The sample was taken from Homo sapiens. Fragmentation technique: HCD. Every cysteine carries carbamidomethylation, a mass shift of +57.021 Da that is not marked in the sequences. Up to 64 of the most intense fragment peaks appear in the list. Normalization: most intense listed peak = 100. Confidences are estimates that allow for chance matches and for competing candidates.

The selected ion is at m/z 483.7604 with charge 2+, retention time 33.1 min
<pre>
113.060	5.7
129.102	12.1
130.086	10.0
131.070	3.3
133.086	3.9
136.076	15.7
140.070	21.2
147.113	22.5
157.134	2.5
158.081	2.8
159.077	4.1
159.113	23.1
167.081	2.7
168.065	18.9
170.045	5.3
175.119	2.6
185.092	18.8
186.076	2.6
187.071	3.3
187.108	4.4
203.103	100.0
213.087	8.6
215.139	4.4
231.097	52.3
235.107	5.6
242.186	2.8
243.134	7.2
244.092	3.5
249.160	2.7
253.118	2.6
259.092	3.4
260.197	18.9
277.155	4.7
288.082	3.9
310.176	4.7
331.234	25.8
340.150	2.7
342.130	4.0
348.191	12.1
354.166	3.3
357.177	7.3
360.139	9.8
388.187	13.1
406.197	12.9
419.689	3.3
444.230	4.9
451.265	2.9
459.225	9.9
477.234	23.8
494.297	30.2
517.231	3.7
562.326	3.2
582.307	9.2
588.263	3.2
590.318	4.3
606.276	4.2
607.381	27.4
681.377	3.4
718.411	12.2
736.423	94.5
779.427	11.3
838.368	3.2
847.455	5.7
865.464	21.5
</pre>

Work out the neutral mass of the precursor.
965.506 Da, found by subtracting 1.00728 from the m/z and multiplying the difference by 2.

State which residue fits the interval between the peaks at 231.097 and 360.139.
The observed gap, 129.042, agrees with the residue mass of glutamate (E), 129.043.

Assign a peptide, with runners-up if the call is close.
#1 TEELYAIK, probability 0.99

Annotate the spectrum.
ion	m/z
a2	203.103
y6	736.423
b2	231.097
y4	494.297
y5	607.381
y3	331.234
ELYA internal	477.234
y1	147.113
y7	865.464
y2	260.197
immonium Y	136.076
ELY-18 internal	388.187
ELY internal	406.197
y6-18	718.411
LYA internal	348.191
y1-18	129.102
y1-17	130.086
b3	360.139
b2-18	213.087
EL internal	243.134
y7-18	847.455
YA internal	235.107
LY internal	277.155
EL-28 internal	215.139
b3-18	342.130
EE internal	259.092
y2-18	242.186
LY-28 internal	249.160

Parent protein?
Protein kinase C alpha type (PRKCA, P17252), residues 361 to 368.

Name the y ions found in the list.
y1, y2, y3, y4, y5, y6 and y7.

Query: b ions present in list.
b2 and b3.